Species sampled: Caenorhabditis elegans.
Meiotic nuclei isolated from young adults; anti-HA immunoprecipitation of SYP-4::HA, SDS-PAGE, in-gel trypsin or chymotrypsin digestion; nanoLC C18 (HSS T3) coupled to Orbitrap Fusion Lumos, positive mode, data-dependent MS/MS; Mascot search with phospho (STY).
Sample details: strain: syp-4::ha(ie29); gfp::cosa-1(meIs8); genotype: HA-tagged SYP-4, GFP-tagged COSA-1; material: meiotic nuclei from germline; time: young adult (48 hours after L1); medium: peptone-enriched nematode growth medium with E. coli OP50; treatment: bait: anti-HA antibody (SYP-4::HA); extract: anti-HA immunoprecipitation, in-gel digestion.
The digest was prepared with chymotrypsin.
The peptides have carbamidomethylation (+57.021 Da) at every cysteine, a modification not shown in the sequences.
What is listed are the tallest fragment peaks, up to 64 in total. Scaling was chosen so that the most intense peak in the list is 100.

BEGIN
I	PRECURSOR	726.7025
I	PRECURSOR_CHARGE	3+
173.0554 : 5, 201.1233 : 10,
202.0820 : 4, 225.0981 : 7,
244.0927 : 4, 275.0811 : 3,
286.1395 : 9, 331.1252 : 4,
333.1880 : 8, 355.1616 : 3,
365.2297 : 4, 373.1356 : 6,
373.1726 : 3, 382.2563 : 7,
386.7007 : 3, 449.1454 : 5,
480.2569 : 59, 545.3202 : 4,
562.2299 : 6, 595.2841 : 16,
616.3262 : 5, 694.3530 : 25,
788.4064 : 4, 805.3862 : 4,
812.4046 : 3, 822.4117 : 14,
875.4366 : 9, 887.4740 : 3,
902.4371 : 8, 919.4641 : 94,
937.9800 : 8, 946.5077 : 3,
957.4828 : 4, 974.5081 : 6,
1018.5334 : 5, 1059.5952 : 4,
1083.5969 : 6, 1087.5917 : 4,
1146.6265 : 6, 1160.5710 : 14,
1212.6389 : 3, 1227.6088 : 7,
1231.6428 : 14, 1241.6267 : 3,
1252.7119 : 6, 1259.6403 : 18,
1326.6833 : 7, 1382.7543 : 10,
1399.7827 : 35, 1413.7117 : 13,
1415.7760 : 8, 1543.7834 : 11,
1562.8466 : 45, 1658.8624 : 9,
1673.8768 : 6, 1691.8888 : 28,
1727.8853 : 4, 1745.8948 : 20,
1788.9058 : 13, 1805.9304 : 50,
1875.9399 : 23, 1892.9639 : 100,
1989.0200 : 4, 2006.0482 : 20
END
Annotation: y4 at 480.2569, y5 +D at 595.2841, y6 +V at 694.3530, y7 +Q at 822.4117, y8 +P at 919.4641, y9 +V at 1018.5334, y10 +K at 1146.6265, y12 +PR at 1399.7827, y13 +Y at 1562.8466, y14 +E at 1691.8888, y15 +N at 1805.9304, y16 +S at 1892.9639, y17 +L at 2006.0482, b2 +GD at 173.0554, b3 +L at 286.1395, b4 +S at 373.1726, b10 at 1160.5710, b11 +V at 1259.6403, y7-NH3 at 805.3862, y8-NH3 at 902.4371, y12-NH3 at 1382.7543, y14-H2O at 1673.8768, y15-NH3 at 1788.9058, y16-NH3 at 1875.9399, y16-H2O²⁺ at 937.9800, y17-NH3 at 1989.0200, b4-H2O at 355.1616, b11-H2O at 1241.6267, a11 at 1231.6428, internal LS at 201.1233, internal SN at 202.0820, internal NE at 244.0927, internal SNE at 331.1252, internal PRK at 382.2563, internal YPRK at 545.3202
ID: GDLSNEYPRKVPQVDGTRF
ID confidence: 99%
Formula: C95H148N28O31
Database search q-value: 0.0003
Species: Caenorhabditis elegans
Measured neutral mass: 2177.086 Da
Order not fixed by the main ion series: G1-D2, P8-R9, G16-F19